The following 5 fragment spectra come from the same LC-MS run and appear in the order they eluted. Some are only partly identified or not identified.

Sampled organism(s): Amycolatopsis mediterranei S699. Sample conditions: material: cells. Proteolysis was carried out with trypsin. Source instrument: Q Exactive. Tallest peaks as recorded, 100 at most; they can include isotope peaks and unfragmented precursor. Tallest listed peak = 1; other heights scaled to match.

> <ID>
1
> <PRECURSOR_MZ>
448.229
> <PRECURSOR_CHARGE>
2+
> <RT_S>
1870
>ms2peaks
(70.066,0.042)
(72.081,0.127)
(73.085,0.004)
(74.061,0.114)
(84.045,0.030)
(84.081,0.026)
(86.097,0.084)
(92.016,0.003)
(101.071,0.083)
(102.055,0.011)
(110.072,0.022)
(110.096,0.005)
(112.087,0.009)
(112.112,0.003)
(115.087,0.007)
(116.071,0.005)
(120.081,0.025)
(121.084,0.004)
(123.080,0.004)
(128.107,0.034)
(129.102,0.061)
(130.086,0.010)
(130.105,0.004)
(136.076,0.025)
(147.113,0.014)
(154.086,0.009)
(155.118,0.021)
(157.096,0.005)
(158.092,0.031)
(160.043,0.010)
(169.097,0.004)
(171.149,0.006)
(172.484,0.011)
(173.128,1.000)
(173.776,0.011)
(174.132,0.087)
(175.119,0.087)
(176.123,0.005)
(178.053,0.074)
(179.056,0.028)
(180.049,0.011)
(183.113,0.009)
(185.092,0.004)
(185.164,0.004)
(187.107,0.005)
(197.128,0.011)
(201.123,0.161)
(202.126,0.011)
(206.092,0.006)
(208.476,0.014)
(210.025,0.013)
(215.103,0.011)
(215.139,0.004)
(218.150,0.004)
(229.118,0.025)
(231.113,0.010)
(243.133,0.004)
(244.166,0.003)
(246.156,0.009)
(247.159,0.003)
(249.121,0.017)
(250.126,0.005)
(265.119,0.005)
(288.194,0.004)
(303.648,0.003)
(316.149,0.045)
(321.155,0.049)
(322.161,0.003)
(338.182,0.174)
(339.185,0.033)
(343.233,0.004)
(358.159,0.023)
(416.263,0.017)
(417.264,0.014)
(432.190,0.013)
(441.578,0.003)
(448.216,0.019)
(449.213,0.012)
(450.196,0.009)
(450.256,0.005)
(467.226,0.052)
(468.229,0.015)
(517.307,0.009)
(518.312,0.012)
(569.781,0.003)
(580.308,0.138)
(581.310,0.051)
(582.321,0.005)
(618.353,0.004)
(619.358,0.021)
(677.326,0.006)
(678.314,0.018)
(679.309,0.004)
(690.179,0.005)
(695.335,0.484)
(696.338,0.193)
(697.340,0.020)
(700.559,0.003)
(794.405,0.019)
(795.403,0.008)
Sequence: TVDIEYR
Match confidence: 99%
Annotated peaks: imm. V at 72.081, imm. V isotope at 73.085, a1 at 74.061, imm. E-H2O at 84.045, imm. L/I at 86.097, imm. E at 102.055, imm. R-NH3 at 112.087, imm. Y at 136.076, y1-NH3 at 158.092, a2 at 173.128, a2 isotope at 174.132, y1 at 175.119, y1 isotope at 176.123, b2-H2O at 183.113, VD-CO internal at 187.107, b2 at 201.123, b2 isotope at 202.126, VD internal at 215.103, IE-CO internal at 215.139, DI internal at 229.118, IE internal at 243.133, b3 at 316.149, y2-NH3 at 321.155, y2-NH3 isotope at 322.161, y2 at 338.182, y2 isotope at 339.185, DIE internal at 358.159, y3-H2O at 449.213, y3-NH3 at 450.196, y3 at 467.226, y3 isotope at 468.229, y4 at 580.308, y4 isotope at 581.310, y5-H2O at 677.326, y5-NH3 at 678.314, y5 at 695.335, y5 isotope at 696.338, y5 2nd isotope at 697.340, y6 at 794.405, y6 isotope at 795.403

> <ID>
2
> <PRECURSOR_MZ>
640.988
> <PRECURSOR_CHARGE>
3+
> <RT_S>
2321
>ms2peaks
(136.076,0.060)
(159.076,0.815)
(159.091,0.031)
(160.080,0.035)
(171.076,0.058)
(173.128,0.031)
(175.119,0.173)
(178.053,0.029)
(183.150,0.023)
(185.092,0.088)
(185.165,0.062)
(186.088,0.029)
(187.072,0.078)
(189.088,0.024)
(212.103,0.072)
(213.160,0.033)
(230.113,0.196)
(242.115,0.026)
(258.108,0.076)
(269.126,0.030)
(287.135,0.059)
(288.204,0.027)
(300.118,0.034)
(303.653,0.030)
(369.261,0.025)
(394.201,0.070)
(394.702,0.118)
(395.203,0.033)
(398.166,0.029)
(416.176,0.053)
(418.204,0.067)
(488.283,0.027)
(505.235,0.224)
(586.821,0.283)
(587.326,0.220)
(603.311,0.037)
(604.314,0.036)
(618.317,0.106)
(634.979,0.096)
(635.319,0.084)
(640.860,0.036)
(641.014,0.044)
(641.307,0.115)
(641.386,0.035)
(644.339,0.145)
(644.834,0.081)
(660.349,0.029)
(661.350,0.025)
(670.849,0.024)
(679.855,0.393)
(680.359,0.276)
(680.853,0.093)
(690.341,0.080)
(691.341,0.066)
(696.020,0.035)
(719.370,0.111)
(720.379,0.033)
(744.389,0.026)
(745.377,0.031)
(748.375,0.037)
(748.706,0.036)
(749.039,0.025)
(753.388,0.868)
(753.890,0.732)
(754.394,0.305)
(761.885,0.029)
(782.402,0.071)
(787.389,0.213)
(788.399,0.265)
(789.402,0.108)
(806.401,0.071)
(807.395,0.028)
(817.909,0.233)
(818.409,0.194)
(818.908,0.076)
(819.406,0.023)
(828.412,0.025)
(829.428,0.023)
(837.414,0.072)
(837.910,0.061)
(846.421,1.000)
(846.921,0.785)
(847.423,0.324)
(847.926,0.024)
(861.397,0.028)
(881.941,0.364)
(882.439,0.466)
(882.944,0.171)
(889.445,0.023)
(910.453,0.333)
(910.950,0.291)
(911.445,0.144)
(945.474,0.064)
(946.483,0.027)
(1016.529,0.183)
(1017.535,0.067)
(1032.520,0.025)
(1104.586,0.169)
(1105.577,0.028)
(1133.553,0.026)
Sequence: TGAGEFADRPLSTLSGGER
Match confidence: 99%
Annotated peaks: b2 at 159.076, b2 isotope at 160.080, ST-H2O internal at 171.076, y1 at 175.119, GAG internal at 186.088, GE internal at 187.072, ST internal at 189.088, b3-H2O at 212.103, b3 at 230.113, AGE internal at 258.108, b4-H2O at 269.126, b4 at 287.135, y8-H2O++ at 394.702, y8-H2O++ isotope at 395.203, b5-H2O at 398.166, b5 at 416.176, y4 at 418.204, y5 at 505.235, y11++ at 586.821, y11++ isotope at 587.326, y6 at 618.317, precursor-H2O+++ at 634.979, precursor-H2O+++ isotope at 635.319, y12++ at 644.339, y13-H2O++ at 670.849, y13++ at 679.855, y13++ isotope at 680.359, y7 at 719.370, y7 isotope at 720.379, y14-H2O++ at 744.389, y14++ at 753.388, y14++ isotope at 753.890, y14++ 2nd isotope at 754.394, y8 at 806.401, y15++ at 817.909, y15++ isotope at 818.409, y15++ 2nd isotope at 818.908, y15++ 3rd isotope at 819.406, y16-H2O++ at 837.414, y16-H2O++ isotope at 837.910, y16++ at 846.421, y16++ isotope at 846.921, y16++ 2nd isotope at 847.423, y16++ 3rd isotope at 847.926, y17++ at 881.941, y17++ isotope at 882.439, y17++ 2nd isotope at 882.944, y18++ at 910.453, y18++ isotope at 910.950, y18++ 2nd isotope at 911.445, y10 at 1016.529, y10 isotope at 1017.535
Another precursor seems to contribute: LVRPFTDDSTPSDAELR, charge 3, m/z 640.32; its peaks: b2 at 213.160, y2 at 288.204, b3 at 369.261, y4 at 488.283, y5 at 603.311, y6 at 690.341, y7 at 787.389

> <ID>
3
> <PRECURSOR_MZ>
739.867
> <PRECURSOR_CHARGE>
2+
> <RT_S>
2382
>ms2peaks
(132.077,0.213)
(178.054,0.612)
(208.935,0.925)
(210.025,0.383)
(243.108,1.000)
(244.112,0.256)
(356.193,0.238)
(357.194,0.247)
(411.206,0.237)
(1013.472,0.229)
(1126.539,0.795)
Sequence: NQLLDDVQGGYTR
Match confidence: 60%
Close rivals: something unlisted (confidence 40%)
Annotated peaks: b2 at 243.108, b2 isotope at 244.112, b3 at 356.193

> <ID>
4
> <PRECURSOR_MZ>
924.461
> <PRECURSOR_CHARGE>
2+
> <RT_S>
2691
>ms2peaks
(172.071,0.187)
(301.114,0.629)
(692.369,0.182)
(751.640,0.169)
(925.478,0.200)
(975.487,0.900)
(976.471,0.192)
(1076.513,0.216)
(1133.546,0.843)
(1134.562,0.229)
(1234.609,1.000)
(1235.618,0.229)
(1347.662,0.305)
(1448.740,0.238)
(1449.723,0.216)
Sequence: GNEVTLTGTPADVAFAER
Match confidence: 90%
Annotated peaks: b2 at 172.071, b3 at 301.114, y6 at 692.369, y9 at 975.487, y11 at 1133.546, y12 at 1234.609, y12 isotope at 1235.618, y14 at 1448.740

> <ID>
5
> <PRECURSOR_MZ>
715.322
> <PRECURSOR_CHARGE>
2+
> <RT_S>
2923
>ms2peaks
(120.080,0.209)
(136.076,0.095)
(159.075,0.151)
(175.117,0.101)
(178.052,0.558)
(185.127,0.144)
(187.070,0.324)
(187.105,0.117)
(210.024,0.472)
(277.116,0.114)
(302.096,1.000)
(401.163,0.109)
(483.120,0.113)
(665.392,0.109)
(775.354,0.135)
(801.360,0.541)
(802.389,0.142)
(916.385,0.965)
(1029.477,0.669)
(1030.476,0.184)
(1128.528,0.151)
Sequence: DADVLDGGYWYR
Match confidence: 99%
Annotated peaks: imm. Y at 136.076, a2 at 159.075, y1 at 175.117, b2 at 187.070, b3 at 302.096, b4 at 401.163, y6 at 801.360, y7 at 916.385, y8 at 1029.477, y8 isotope at 1030.476, y9 at 1128.528